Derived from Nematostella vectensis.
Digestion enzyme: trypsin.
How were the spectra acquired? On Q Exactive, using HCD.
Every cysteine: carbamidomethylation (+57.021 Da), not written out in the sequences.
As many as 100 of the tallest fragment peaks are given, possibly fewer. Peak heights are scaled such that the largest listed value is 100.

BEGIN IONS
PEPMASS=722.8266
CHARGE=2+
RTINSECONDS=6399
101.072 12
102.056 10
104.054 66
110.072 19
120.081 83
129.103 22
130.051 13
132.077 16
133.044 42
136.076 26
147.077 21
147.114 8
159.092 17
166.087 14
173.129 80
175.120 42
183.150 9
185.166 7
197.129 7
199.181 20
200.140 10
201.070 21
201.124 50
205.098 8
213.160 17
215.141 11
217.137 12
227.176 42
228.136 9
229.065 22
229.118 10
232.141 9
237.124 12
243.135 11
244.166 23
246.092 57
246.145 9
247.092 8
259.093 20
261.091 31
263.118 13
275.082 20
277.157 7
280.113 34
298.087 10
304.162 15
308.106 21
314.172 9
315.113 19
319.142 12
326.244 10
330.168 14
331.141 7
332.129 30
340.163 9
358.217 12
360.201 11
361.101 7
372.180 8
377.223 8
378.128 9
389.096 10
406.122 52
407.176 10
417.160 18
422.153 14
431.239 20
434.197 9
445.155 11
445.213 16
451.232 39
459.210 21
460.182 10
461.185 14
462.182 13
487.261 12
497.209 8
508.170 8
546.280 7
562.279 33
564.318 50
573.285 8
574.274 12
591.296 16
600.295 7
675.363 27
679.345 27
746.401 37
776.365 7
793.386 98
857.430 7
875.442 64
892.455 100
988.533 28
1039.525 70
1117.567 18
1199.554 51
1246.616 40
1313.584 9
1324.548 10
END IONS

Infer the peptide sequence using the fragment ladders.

A neutral mass of 1443.639 Da follows from the precursor at m/z 722.8266 with charge 2+.

Series: y; read from: C-terminus; start: water plus a proton (19.018):
y1 175.120: +156.102 = R
y2 304.162: +129.042 = E
y3 451.232: +147.070 = F
y4 564.318: +113.086 = L/I
y5 679.345: +115.027 = D
y6 793.386: +114.041 = N
y7 892.455: +99.069 = V
y8 1039.525: +147.070 = F
y9 1199.554: +160.029 = C(+57.02)
From the last y ion to the intact peptide (MH+): 245.09 = possibly M + N (order not shown)

b series | from N-terminus | start H+ (1.007):
b2 246.092: +245.085 = possibly M + N (order not shown)
b3 406.122: +160.030 = C(+57.02)

Combined: (245.085 Da)CFVNDLFER. These steps give only the mass of each gap. Mass does not tell L from I, so L stands for either.

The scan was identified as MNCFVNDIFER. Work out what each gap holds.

245.085 Da is MN, whose residues add up to 245.083.
Peptide mass: 1443.628 Da (calculated).

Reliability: 99%
Explained peaks: 102.056: Imm-E; 104.054: Imm-M; 120.081: Imm-F; 133.044: Imm-C(cam); 175.120: y1; 229.065: b2-NH3; 246.092: b2; 304.162: y2; 378.128: a3; 389.096: b3-NH3; 406.122: b3; 407.176: int CFV; 422.153: int NCF; 451.232: y3; 564.318: y4; 679.345: y5; 776.365: y6-NH3; 793.386: y6; 892.455: y7; 1039.525: y8; 1199.554: y9